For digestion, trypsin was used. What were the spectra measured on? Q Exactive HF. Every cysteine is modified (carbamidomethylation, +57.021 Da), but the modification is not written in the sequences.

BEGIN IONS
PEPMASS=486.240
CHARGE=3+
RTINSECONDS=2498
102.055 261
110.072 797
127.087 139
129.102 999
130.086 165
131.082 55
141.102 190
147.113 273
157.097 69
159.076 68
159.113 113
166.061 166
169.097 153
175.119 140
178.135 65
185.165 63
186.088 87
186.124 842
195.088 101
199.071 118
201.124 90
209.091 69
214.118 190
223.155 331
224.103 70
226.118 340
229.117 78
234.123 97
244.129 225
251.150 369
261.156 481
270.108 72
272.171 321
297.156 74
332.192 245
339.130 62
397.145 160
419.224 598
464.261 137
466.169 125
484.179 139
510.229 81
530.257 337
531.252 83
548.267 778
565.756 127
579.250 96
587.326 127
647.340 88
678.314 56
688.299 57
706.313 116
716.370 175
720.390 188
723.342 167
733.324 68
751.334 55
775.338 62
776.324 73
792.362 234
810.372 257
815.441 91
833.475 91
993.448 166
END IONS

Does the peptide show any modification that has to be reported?
No, none to report.

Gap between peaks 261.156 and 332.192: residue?
Peak-to-peak difference 71.036; matches alanine (A), residue mass 71.037.

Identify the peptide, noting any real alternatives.
  NVIHGSDSVESANK (confident, 99%)

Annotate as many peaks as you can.
y1-H2O	129.102
a2	186.124
immonium H	110.072
y5	548.267
y4	419.224
y2	261.156
int(IH)	251.150
y5-H2O	530.257
int(IH-CO)	223.155
y1	147.113
immonium E	102.055
b8	810.372
y3	332.192
b8-H2O	792.362
y2-NH3	244.129
b2	214.118
b7	723.342
y10	993.448
y1-NH3	130.086
int(HGSD)	397.145
b4	464.261
y11^2+	565.756
b7-NH3	706.313
int(HG)	195.088
int(VE-CO)	201.124
y6	647.340
int(AN)	186.088
int(VE)	229.117
int(SA)	159.076
y2^2+	131.082

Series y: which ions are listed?
y1, y2, y3, y4, y5, y6, y10 and y11.

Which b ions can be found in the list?
b2, b4, b7 and b8.

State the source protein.
Nucleoside diphosphate kinase (LOC547709, I1KJI7), residues 113 to 126 (other genes whose proteins hold it: 2).

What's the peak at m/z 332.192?
m/z 332.192 is labelled y3, which refers to the last 3 residues (ANK), charge 1+.